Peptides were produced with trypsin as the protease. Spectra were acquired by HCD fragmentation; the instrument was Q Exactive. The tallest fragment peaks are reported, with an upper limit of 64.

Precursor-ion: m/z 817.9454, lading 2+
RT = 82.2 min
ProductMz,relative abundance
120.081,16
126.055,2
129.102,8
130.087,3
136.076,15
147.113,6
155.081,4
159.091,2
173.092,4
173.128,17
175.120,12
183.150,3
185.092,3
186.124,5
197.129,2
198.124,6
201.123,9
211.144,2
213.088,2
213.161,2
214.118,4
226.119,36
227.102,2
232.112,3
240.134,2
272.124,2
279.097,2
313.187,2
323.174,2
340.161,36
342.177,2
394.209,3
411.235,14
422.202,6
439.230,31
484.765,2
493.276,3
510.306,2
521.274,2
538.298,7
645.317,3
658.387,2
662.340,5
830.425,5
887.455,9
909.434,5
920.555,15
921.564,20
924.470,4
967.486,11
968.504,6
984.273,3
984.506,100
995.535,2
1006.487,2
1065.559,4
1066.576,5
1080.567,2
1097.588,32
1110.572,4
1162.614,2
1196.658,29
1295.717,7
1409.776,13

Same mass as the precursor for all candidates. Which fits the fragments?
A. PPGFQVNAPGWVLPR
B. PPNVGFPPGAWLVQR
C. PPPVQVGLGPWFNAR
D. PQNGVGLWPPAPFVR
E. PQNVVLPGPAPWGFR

PQNVVLPGPAPWGFR, labeled E. Per candidate, the matched b and y ions number 1 for A, 1 for B, 1 for C, 5 for D and 13 for E.

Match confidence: 0.99
Annotation:
m/z 120.081: imm. F
m/z 155.081: internal PG
m/z 159.091: imm. W
m/z 175.120: y1
m/z 183.150: internal LP-CO
m/z 186.124: internal NV-CO
m/z 198.124: a2
m/z 211.144: internal LP
m/z 213.161: internal VL
m/z 214.118: internal NV
m/z 226.119: b2
m/z 313.187: internal NVV
m/z 323.174: internal PGPA
m/z 340.161: b3
m/z 342.177: internal QNV
m/z 411.235: a4
m/z 422.202: b4-NH3
m/z 439.230: b4
m/z 510.306: a5
m/z 521.274: b5-NH3
m/z 538.298: b5
m/z 645.317: y5-NH3
m/z 662.340: y5
m/z 830.425: y7
m/z 887.455: y8
m/z 967.486: y9-NH3
m/z 984.506: y9
m/z 1080.567: y10-NH3
m/z 1097.588: y10
m/z 1196.658: y11
m/z 1295.717: y12
m/z 1409.776: y13